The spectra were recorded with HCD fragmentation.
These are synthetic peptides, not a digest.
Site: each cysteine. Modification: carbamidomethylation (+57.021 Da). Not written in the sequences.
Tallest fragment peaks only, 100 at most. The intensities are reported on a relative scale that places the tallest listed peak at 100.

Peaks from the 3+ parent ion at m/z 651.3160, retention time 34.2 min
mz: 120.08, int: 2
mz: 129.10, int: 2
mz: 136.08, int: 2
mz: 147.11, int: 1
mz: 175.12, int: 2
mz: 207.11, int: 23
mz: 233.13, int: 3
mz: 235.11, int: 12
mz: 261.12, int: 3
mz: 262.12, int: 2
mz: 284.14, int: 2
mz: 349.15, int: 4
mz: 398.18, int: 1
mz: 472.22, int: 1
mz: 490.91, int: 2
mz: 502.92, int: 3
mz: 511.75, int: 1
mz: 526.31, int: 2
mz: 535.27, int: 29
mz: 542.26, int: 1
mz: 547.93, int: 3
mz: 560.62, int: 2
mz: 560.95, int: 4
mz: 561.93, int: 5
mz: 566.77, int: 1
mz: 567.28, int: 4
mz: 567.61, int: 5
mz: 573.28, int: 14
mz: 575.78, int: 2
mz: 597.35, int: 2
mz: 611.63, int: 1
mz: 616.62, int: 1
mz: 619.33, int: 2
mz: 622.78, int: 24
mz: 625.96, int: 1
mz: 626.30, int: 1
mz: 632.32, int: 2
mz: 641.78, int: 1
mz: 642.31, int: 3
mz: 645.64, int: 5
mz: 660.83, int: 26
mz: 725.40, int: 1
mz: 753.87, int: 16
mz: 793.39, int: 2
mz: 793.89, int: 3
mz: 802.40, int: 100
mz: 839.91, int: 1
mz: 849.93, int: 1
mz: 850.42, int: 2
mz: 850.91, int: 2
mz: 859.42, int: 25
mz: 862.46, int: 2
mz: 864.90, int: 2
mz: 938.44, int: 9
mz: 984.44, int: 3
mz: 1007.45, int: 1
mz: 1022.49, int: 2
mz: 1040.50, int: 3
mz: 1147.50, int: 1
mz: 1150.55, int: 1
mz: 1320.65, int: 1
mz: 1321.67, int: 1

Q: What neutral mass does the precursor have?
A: 1950.926 Da [(m/z − 1.00728) × 3].

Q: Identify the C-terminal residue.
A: R, arginine.

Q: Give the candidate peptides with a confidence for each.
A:
1. SFNPWGLQCHQAHLTR (prob. 0.99)

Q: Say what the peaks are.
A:
802.40	b7
535.27	y13+++
660.83	y11++
859.42	y14++
207.11	a2
753.87	y12++
573.28	y14+++
235.11	b2
645.64	parent-NH3+++
349.15	b3
567.28	y9-NH3++
793.89	y13-NH3++
526.31	y4
632.32	y10++
575.78	y9++
793.39	y13-H2O++
597.35	y5
284.14	internal PW
862.46	y7
850.42	y14-H2O++
175.12	y1
120.08	immonium F
1022.49	y8
262.12	internal FN
850.91	y14-NH3++
725.40	y6
511.75	y8++
1150.55	y9
566.77	y9-H2O++
398.18	internal NPW
1320.65	y11